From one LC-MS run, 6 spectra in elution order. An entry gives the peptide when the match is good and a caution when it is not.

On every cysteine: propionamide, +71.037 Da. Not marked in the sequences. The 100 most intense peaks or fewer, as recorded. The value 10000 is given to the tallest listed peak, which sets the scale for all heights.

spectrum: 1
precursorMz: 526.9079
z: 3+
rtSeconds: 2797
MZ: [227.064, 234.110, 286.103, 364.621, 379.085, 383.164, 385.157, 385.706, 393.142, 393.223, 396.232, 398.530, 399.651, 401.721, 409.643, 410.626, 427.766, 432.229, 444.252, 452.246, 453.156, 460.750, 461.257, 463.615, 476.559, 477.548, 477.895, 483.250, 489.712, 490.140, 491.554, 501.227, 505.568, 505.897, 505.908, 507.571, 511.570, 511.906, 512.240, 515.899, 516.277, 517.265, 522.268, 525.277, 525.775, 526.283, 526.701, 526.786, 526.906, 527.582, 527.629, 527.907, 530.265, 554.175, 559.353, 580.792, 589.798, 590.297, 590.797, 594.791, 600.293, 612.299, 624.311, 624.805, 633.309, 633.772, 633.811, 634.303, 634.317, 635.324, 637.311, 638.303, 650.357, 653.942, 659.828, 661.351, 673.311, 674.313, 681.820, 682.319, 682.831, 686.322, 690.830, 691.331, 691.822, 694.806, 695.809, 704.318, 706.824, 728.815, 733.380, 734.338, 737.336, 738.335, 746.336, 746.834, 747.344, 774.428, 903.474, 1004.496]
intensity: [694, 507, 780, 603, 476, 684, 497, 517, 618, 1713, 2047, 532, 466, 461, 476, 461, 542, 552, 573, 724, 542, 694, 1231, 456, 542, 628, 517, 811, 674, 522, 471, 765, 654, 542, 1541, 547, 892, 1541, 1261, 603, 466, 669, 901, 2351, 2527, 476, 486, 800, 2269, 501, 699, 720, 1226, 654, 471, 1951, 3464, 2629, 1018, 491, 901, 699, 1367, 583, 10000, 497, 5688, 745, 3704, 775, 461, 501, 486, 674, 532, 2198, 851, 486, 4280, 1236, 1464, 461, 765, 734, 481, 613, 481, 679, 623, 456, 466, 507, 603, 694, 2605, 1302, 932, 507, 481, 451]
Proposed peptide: DTD(-18.01)SEEEIREAFR (about even) or DTDSE(-18.01)EEIREAFR (less likely) or DTDS(-18.01)EEEIREAFR (less likely) or DT(-18.01)DSEEEIREAFR (less likely)
The site of the modification is ambiguous.
Observed mass: 1577.702 Da
Fragment matches under the best match: 286.103 is a_3 | 393.223 is y_3 | 396.232 is y_6²⁺ | 452.246 is y_7-NH3²⁺ | 460.750 is y_7²⁺ | 516.277 is y_8-H2O²⁺ | 522.268 is y_4 | 525.277 is y_8²⁺ | 525.775 is y_8²⁺ isotope | 526.906 is precursor³⁺ | 580.792 is y_9-H2O²⁺ | 589.798 is y_9²⁺ | 590.297 is y_9²⁺ isotope | 590.797 is y_9²⁺ 2nd isotope | 624.311 is y_10-H2O²⁺ | 624.805 is y_10-NH3²⁺ | 633.309 is y_10²⁺ | 633.811 is y_10²⁺ isotope | 634.317 is y_10²⁺ 2nd isotope | 661.351 is y_5-NH3 | 673.311 is y_11-NH3²⁺ | 681.820 is y_11²⁺ | 682.319 is y_11²⁺ isotope | 774.428 is y_6-NH3 | 903.474 is y_7-NH3

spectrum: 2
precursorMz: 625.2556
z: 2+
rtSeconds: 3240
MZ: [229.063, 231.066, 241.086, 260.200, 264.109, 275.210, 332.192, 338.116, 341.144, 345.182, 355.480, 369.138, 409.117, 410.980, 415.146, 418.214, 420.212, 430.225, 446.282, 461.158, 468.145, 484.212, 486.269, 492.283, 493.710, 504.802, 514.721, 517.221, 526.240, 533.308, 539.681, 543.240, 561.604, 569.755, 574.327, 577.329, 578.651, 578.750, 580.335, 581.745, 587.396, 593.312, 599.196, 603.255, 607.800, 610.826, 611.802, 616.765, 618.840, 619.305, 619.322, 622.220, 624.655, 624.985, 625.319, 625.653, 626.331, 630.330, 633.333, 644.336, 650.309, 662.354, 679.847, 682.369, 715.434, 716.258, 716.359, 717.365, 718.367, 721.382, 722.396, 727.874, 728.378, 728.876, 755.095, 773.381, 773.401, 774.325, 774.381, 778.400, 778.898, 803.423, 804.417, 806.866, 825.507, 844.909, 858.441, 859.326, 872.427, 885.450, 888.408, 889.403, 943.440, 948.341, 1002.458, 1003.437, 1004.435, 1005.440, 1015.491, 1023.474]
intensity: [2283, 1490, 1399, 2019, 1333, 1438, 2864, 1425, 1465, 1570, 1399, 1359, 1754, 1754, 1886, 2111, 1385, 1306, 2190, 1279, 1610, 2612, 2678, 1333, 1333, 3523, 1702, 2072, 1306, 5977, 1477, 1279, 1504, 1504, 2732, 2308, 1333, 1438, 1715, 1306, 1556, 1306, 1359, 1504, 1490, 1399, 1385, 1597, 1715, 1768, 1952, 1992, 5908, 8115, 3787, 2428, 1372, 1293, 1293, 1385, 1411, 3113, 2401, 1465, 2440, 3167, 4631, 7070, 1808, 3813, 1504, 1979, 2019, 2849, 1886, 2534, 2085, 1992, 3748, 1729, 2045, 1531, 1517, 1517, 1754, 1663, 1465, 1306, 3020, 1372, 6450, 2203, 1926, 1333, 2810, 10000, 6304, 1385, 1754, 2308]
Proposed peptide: DMDDE(-18.01)ESWIK (about even) or DMDD(-18.01)EESWIK (less likely) or DMDDEE(-18.01)SWIK (less likely)
The site of the modification is ambiguous.
Protein match: Spectrin alpha chain, non-erythrocytic 1 (SPTAN1, Q13813)
Observed mass: 1248.497 Da
Fragment matches under the best match: 229.063 is b_2-H2O | 260.200 is y_2 | 446.282 is y_3 | 493.710 is y_8-NH3²⁺ | 533.308 is y_4 | 644.336 is y_5-H2O | 662.354 is y_5 | 773.381 is y_6 | 888.408 is y_7 | 1003.437 is y_8 | 1004.435 is y_8 isotope | 1005.440 is y_8 2nd isotope

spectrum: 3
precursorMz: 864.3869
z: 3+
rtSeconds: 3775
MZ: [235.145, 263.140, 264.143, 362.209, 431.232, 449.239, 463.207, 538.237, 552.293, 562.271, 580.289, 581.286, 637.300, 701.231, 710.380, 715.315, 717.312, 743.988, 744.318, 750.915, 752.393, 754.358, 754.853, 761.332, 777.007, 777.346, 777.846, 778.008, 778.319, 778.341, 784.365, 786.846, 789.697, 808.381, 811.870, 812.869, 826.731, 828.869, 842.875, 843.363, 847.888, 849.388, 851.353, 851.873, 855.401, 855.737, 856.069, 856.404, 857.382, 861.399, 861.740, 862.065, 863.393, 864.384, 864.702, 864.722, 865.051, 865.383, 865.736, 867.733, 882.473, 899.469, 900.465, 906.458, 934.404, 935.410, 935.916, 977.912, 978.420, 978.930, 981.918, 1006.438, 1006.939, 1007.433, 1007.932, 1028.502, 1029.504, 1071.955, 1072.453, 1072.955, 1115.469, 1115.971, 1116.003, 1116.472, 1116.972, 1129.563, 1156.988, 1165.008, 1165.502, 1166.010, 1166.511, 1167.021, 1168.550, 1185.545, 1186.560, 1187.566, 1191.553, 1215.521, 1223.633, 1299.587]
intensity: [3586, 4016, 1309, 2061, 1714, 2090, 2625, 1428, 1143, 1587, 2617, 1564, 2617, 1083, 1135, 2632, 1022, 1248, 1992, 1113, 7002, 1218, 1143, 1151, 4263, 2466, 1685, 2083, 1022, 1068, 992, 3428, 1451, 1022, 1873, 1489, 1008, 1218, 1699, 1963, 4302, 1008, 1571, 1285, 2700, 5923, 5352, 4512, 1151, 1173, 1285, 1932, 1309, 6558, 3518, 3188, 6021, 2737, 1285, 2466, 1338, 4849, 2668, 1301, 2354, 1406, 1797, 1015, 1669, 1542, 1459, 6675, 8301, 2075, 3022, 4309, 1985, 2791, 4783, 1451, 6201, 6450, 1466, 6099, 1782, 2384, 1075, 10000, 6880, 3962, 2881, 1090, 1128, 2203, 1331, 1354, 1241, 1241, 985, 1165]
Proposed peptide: YVVSMGSCAN(+0.98)GGGYYHYSYSVVR (highly likely)
Theoretical neutral mass: 2590.1257 Da
Matched intensity: 54%
Backbone bonds with an ion: 9 of 22
Protein match: NADH dehydrogenase [ubiquinone] iron-sulfur protein 7, mitochondrial (NDUFS7, O75251)
Observed mass: 2590.139 Da
Fragment matches: 235.145 is a_2 | 263.140 is b_2 | 264.143 is b_2 isotope | 362.209 is b_3 | 431.232 is b_4-H2O | 449.239 is b_4 | 562.271 is b_5-H2O | 580.289 is b_5 | 581.286 is b_5 isotope | 637.300 is b_6 | 710.380 is y_6 | 743.988 is y_20³⁺ | 744.318 is y_20³⁺ isotope | 754.358 is y_13²⁺ | 754.853 is y_13²⁺ isotope | 777.007 is y_21³⁺ | 777.346 is y_21³⁺ isotope | 811.870 is y_14²⁺ | 851.353 is b_16-NH3²⁺ | 864.384 is precursor³⁺ | 864.722 is precursor³⁺ isotope | 865.051 is precursor³⁺ 2nd isotope | 865.383 is precursor³⁺ 3rd isotope | 934.404 is y_16²⁺ | 977.912 is y_17²⁺ | 978.420 is y_17²⁺ isotope | 978.930 is y_17²⁺ 2nd isotope | 1006.438 is y_18²⁺ | 1006.939 is y_18²⁺ isotope | 1007.433 is y_18²⁺ 2nd isotope | 1007.932 is y_18²⁺ 3rd isotope | 1071.955 is y_19²⁺ | 1072.453 is y_19²⁺ isotope | 1072.955 is y_19²⁺ 2nd isotope | 1115.469 is y_20²⁺ | 1115.971 is y_20²⁺ isotope | 1116.472 is y_20²⁺ 2nd isotope | 1116.972 is y_20²⁺ 3rd isotope | 1165.008 is y_21²⁺ | 1165.502 is y_21²⁺ isotope | 1166.010 is y_21²⁺ 2nd isotope | 1166.511 is y_21²⁺ 3rd isotope

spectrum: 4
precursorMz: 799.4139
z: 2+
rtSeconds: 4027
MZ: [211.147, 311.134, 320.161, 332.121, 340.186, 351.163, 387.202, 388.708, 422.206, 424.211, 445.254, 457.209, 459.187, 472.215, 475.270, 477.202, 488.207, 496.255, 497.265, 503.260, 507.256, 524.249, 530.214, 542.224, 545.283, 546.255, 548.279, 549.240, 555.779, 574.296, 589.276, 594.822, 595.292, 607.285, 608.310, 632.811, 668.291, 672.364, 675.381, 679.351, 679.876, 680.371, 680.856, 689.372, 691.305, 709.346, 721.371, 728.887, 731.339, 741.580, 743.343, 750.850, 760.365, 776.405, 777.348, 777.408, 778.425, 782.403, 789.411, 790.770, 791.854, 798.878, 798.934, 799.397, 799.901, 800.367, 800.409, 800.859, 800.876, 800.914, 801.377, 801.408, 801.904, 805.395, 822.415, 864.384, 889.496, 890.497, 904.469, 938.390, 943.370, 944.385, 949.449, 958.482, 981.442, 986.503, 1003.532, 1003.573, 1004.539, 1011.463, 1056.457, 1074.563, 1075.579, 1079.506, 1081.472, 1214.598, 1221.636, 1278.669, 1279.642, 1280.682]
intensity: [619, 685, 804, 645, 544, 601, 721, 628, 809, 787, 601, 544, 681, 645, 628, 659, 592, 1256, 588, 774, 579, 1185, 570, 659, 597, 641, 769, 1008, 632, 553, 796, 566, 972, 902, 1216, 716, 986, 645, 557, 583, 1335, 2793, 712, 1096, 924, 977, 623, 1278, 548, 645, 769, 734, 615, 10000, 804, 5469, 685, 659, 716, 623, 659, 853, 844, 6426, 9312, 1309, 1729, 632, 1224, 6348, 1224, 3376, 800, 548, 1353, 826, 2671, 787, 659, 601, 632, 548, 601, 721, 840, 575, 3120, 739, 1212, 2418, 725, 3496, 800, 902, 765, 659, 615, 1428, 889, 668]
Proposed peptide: GYVGFANLPNQVYR (almost certain)
Theoretical neutral mass: 1596.8049 Da
Matched intensity: 31%
Backbone bonds with an ion: 8 of 13
Protein match: Septin-7 (SEPTIN7, Q16181)
Observed mass: 1596.813 Da
Fragment matches: 320.161 is b_3 | 445.254 is y_7²⁺ | 496.255 is a_5 | 524.249 is b_5 | 548.279 is y_4-NH3 | 595.292 is b_6 | 679.351 is y_5 | 680.856 is y_12-NH3²⁺ | 689.372 is y_12²⁺ | 776.405 is y_6 | 777.408 is y_6 isotope | 805.395 is b_8-NH3 | 822.415 is b_8 | 889.496 is y_7 | 890.497 is y_7 isotope | 986.503 is y_8-NH3 | 1003.532 is y_8 | 1004.539 is y_8 isotope | 1074.563 is y_9 | 1221.636 is y_10 | 1278.669 is y_11

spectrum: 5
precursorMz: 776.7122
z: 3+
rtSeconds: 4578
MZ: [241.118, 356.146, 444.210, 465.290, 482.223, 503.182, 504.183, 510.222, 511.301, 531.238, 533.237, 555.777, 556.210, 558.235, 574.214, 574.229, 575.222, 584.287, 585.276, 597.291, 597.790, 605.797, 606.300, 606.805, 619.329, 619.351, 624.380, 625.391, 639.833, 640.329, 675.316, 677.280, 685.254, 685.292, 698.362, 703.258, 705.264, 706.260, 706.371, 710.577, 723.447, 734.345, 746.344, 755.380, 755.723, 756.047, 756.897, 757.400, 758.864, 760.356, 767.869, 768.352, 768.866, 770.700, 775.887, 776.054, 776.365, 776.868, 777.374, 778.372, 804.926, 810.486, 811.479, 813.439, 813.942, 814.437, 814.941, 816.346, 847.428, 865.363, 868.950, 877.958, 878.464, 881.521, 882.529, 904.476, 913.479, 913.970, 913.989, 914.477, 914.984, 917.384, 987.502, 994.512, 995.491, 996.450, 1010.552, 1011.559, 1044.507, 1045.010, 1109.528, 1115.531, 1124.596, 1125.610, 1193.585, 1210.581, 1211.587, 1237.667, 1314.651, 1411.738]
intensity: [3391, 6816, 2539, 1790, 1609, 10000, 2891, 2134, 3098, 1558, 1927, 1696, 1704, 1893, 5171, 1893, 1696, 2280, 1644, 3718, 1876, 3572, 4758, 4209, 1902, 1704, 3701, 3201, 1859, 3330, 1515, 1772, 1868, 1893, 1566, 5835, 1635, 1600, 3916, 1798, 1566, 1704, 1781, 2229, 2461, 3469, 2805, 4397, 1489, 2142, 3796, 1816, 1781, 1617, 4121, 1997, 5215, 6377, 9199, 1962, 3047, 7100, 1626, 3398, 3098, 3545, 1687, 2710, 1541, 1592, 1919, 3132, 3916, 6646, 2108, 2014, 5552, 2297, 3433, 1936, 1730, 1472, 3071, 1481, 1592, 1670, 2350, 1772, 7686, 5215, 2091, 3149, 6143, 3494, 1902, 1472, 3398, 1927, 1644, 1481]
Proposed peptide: (+27.99)-VEDMAELTCLNEASVLHNLK (more likely than not)
Observed mass: 2327.115 Da
Fragment matches: 503.182 is b_4 | 504.183 is b_4 isotope | 511.301 is y_4 | 556.210 is b_5-H2O | 574.214 is b_5 | 575.222 is b_5 isotope | 619.351 is y_11²⁺ | 624.380 is y_5 | 685.254 is b_6-H2O | 703.258 is b_6 | 706.371 is y_12²⁺ | 723.447 is y_6 | 756.897 is y_13²⁺ | 757.400 is y_13²⁺ isotope | 770.700 is precursor-H2O³⁺ | 804.926 is y_14-NH3²⁺ | 810.486 is y_7 | 813.439 is y_14²⁺ | 813.942 is y_14²⁺ isotope | 814.437 is y_14²⁺ 2nd isotope | 814.941 is y_14²⁺ 3rd isotope | 816.346 is b_7 | 868.950 is y_15-H2O²⁺ | 877.958 is y_15²⁺ | 878.464 is y_15²⁺ isotope | 881.521 is y_8 | 882.529 is y_8 isotope | 904.476 is y_16-H2O²⁺ | 913.479 is y_16²⁺ | 917.384 is b_8 | 1010.552 is y_9 | 1011.559 is y_9 isotope | 1124.596 is y_10 | 1237.667 is y_11 | 1411.738 is y_12

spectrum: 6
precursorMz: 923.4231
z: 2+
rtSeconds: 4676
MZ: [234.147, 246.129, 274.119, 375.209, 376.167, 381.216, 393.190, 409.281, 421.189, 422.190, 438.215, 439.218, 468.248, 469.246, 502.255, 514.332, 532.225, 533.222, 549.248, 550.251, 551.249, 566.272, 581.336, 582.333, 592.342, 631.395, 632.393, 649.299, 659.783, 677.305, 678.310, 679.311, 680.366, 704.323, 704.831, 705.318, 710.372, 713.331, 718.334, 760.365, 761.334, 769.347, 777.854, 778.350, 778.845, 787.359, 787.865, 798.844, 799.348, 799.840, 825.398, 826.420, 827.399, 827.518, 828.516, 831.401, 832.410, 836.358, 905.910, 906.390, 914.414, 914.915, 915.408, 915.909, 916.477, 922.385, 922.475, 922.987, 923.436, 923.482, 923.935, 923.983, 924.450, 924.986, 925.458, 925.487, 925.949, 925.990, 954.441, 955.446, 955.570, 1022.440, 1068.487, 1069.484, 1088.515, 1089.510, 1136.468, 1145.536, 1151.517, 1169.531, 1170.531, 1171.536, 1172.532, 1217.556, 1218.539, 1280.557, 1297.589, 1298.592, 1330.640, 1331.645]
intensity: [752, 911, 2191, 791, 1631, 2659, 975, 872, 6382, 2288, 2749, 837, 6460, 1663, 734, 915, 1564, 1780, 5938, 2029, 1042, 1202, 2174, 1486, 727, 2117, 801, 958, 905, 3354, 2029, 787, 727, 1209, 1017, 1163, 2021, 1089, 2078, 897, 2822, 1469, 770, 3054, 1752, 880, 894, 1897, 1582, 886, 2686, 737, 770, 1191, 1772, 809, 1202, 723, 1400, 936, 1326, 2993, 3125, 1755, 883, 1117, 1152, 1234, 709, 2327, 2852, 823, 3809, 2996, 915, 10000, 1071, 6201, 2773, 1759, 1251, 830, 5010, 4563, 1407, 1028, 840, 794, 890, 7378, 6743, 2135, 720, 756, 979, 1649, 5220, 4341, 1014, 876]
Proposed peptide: SASSKGEGFDVM(+15.99)KSGDAR as its M+1 isotope (less likely) or MYSMEVQAQDGAGLM(+15.99)AK (less likely)
Different peptides fit this precursor.
Observed mass: 1844.832 Da (M+1 peak)
Fragment matches under the best match: 704.323 is b_8 | 705.318 is b_14-H2O²⁺ | 914.414 is precursor-NH3²⁺ | 914.915 is precursor-NH3²⁺ isotope

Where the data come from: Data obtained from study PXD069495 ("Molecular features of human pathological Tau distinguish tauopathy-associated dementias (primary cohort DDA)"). The sample comes from Homo sapiens. Recorded for this sample: material: cerebral cortex; clinical group: chronic traumatic encephalopathy; extract: sarkosyl-insoluble fraction. The enzyme used for digestion was trypsin. MS instrument: timsTOF Pro.